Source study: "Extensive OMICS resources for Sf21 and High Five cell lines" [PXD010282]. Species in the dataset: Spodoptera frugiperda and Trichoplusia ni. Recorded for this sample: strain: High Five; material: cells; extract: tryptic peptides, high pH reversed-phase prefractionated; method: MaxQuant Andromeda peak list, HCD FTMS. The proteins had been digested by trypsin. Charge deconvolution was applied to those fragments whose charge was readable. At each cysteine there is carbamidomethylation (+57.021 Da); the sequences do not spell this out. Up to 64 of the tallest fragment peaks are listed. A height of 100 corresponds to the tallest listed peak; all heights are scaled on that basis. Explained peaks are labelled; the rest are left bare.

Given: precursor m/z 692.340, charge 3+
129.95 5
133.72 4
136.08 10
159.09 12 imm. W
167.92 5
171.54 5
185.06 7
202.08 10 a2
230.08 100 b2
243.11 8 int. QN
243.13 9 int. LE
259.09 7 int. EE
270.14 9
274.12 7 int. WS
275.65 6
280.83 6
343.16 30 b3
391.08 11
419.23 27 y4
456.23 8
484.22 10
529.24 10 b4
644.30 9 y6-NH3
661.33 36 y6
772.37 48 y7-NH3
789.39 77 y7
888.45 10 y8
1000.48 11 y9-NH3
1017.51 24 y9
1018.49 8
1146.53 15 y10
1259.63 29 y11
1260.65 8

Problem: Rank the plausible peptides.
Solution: DNLWSSILEEVQNQGNTK
How sure: 0.99
Alternative assignments: -

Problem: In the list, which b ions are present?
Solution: b2, b3 and b4.